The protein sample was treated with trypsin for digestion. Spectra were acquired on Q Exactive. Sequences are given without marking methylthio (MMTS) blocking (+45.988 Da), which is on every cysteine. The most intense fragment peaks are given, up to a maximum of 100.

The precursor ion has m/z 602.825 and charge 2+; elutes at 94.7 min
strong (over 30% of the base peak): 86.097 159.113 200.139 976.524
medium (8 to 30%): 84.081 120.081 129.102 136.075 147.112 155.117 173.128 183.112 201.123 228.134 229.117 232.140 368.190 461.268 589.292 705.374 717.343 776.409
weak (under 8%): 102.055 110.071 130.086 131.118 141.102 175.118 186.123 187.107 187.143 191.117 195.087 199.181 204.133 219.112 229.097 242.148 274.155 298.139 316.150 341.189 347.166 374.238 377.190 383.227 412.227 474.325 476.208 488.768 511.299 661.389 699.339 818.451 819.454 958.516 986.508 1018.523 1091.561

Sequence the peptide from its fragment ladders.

The neutral mass of the precursor (m/z 602.825, 2+) is 1203.635 Da.

In the y series, reading runs from the C-terminus and begins at water plus a proton (19.018):
y1 147.112: +128.094 = K
y3 374.238: +227.126 = possibly A + R, or L/I + N, or Q + V (order not shown)
y4 461.268: +87.030 = S
y6 661.389: +200.121 = possibly L/I + S, or T + V (order not shown)
y7 776.409: +115.020 = D
y9 976.524: +200.115 = possibly L/I + S, or T + V (order not shown)
y10 1091.561: +115.037 = D
Delta (MH+ - last y): 113.08 = L/I

In the b series, reading runs from the N-terminus and begins at a proton (1.007):
b2 229.117: +228.110 = possibly D + L/I, or E + V, or M + P (order not shown)
b3 316.150: +87.033 = S

b 316.150 plus y 776.409 differs from the neutral mass plus two protons by 113.09 = L/I

From these steps alone: LDSLD<200.121>S<227.126>K. Read L as L or I.

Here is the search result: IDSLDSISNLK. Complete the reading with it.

- SI: calculated 200.116, observed 200.121
- NL: calculated 227.127, observed 227.126
Whole peptide: calculated 1203.635 Da, measured 1203.635.

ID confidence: 99%
Matched peaks:
  84.081 imm. K-NH3
  86.097 imm. L/I
  129.102 y1-H2O
  130.086 y1-NH3
  147.112 y1
  201.123 a2
  229.117 b2
  298.139 b3-H2O
  316.150 b3
  374.238 y3
  461.268 y4
  488.768 y9++
  661.389 y6
  776.409 y7
  958.516 y9-H2O
  976.524 y9
  1091.561 y10